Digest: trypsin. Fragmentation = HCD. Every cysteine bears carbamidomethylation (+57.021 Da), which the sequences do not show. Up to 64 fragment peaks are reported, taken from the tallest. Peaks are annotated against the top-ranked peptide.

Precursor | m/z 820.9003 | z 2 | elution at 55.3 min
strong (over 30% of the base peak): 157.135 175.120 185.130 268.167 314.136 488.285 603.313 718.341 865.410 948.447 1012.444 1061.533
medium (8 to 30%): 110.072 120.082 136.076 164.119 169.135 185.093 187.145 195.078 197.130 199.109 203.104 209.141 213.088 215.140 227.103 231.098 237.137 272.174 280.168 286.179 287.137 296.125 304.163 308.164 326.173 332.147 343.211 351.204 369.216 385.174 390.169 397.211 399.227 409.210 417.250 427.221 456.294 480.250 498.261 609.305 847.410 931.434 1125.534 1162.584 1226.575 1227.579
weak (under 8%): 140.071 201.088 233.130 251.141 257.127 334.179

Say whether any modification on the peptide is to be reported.
Yes. On the peptide: oxidation on M7.

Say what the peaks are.
imm. F 120.082
a2 157.135
y1 175.120
b2 185.130
internal LT-CO 187.145
internal LT-H2O 197.130
internal TE-CO 203.104
internal TE-H2O 213.088
internal LT 215.140
internal TE 231.098
b3-H2O 268.167
b3 286.179
y2-NH3 287.137
y2 304.163
internal TET-H2O 314.136
internal TET 332.147
b4-H2O 397.211
y3 417.250
y4 488.285
b5-H2O 498.261
y5 603.313
y6 718.341
y7 865.410
y8-CH4SO 948.447
y8 1012.444
y9-CH4SO 1061.533
y9 1125.534
y10-CH4SO 1162.584
y10 1226.575
y10 M+1 1227.579

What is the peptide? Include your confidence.
ALTETIM(ox)FDDAIER [99%]